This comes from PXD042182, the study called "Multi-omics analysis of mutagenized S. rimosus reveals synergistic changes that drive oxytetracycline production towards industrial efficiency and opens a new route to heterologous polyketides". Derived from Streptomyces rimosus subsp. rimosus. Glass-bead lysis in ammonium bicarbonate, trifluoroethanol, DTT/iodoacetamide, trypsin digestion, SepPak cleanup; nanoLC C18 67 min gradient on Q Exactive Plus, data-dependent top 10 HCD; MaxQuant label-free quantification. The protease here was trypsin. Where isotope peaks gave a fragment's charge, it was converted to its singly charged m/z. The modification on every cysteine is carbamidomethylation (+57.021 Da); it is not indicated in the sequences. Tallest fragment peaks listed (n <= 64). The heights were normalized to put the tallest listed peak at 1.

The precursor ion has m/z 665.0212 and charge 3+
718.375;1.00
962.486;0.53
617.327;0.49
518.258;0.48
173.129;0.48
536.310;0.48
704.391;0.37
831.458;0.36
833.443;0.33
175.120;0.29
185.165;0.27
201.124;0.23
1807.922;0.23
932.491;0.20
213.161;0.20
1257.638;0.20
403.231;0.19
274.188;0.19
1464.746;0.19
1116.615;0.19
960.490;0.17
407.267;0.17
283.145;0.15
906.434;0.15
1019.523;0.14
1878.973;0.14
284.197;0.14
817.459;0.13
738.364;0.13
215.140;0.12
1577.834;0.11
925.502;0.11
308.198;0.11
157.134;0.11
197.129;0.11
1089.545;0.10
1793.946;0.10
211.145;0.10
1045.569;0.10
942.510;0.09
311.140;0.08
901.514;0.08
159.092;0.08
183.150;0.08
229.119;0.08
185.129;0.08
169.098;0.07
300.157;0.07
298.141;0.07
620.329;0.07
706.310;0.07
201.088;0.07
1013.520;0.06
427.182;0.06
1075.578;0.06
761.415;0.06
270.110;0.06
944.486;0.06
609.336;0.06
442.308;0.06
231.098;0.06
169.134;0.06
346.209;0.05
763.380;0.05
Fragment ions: 175.120 = y1 +R | 274.188 = y2 +V | 403.231 = y3 +E | 518.258 = y4 +D | 617.327 = y5 +V | 718.375 = y6 +T | 831.458 = y7 +L | 1089.545 = y9 +EE | 1257.638 = y11 +PA | 201.124 = b2 +SL | 173.129 = a2 | 298.141 = internal EPA | 308.198 = internal LPP | 407.267 = internal PPLV | 427.182 = internal EPAE | 536.310 = internal PPLVE
Candidate peptides: {"SLPPLVEPAEELTVDEVR": "99%"}
Error: +0.1 ppm | Matched intensity: 45% | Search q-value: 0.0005 | Species: Streptomyces rimosus